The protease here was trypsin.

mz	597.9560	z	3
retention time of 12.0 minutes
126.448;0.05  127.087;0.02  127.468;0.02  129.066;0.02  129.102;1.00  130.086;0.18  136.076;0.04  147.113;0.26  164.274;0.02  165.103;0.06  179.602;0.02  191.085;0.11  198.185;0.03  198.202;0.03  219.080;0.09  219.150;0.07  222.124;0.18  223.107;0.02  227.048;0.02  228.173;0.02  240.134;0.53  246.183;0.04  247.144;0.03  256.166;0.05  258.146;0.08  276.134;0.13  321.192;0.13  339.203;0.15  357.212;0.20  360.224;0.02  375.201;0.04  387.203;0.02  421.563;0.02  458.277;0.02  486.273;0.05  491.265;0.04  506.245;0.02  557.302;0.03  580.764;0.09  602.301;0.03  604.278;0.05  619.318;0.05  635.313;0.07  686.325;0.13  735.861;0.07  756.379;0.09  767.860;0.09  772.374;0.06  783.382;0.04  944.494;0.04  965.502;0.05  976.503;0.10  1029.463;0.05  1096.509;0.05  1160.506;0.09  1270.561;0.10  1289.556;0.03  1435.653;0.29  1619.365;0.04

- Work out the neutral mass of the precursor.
  1790.846 Da, which is the difference m/z − 1.00728 multiplied by 3.

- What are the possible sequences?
  - EKVFQM[Oxidation]EQHQMNVK | fairly high

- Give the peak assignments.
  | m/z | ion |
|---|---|
| 129.102 | y1-H2O |
| 130.086 | y1-NH3 |
| 147.113 | y1 |
| 219.150 | int(VF-CO) |
| 228.173 | y2-H2O |
| 240.134 | b2-H2O |
| 246.183 | y2 |
| 247.144 | int(VF) |
| 258.146 | b2 |
| 276.134 | int(FQ) |
| 339.203 | b3-H2O |
| 357.212 | b3 |
| 360.224 | y3 |
| 375.201 | int(VFQ) |
| 486.273 | b4-H2O |
| 491.265 | y4 |
| 580.764 | y9^2 |
| 602.301 | y5-NH3 |
| 619.318 | y5 |
| 735.861 | y12-CH4SO^2 |
| 756.379 | y6 |
| 767.860 | y12^2 |
| 1160.506 | y9 |
| 1270.561 | y10-H2O |
| 1435.653 | y11 |

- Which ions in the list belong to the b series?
  b2 and b3.